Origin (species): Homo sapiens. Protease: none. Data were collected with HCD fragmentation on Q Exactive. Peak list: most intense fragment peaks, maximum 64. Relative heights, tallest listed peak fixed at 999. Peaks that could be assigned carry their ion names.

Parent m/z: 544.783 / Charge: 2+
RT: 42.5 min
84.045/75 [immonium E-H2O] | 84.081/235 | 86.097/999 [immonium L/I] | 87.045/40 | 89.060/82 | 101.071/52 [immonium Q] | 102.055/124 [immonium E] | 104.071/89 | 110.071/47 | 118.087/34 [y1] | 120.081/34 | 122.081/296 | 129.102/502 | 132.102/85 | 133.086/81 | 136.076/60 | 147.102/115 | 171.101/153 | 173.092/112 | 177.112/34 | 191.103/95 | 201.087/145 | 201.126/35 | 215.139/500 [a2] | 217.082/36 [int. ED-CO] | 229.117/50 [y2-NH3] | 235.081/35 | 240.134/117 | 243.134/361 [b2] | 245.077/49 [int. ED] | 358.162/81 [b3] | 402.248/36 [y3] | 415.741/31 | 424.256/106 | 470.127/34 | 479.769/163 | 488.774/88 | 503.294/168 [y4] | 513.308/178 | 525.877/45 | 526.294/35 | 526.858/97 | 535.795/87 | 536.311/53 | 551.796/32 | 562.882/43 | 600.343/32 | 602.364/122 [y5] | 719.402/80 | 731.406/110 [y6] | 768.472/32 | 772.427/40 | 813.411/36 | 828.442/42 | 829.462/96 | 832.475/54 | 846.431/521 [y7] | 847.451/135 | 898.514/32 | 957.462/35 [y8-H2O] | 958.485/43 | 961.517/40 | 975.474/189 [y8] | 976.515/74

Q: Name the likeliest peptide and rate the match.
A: IEDEVTRQV
Conf.: 85%
Close rivals: other, probability 15%

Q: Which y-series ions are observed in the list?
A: y1, y3, y4, y5, y6, y7 and y8.